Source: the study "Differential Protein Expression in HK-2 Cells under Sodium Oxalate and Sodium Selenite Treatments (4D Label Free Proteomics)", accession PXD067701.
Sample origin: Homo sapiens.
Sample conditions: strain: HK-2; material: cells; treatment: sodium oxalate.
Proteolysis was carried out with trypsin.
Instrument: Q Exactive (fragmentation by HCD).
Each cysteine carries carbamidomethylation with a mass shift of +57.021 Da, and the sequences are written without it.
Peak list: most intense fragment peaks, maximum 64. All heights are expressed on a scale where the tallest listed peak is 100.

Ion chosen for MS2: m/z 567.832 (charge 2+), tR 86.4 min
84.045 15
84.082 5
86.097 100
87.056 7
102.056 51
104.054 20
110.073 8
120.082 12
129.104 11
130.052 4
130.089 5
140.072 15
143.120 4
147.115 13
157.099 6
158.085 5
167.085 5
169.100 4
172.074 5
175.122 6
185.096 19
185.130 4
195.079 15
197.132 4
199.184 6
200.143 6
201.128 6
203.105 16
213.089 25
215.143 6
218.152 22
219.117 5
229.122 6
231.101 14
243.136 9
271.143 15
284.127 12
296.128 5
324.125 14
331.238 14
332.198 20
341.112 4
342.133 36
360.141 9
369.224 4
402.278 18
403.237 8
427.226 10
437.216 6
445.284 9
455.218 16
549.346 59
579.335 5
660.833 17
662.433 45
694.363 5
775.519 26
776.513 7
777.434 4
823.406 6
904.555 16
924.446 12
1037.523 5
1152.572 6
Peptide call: ETELIFALAK
Match confidence: very strong, 99%
Modifications: none
Calculated monoisotopic mass: 1133.6332 Da
Bond coverage: 8 of 9
Measured neutral mass: 1133.649 Da
Peak assignments:
84.045 → immonium E-H2O
84.082 → immonium K-NH3
86.097 → immonium L/I
102.056 → a1
120.082 → immonium F
129.104 → y1-H2O
130.089 → y1-NH3
147.115 → y1
185.130 → int(AL)
200.143 → y2-H2O
201.128 → y2-NH3
203.105 → a2
213.089 → b2-H2O
215.143 → int(EL-CO)
218.152 → y2
219.117 → int(FA)
231.101 → b2
243.136 → int(EL)
331.238 → y3
332.198 → int(IFA)
342.133 → b3-H2O
360.141 → b3
402.278 → y4
403.237 → int(FALA)
445.284 → int(LIFA)
455.218 → b4-H2O
549.346 → y5
662.433 → y6
775.519 → y7
904.555 → y8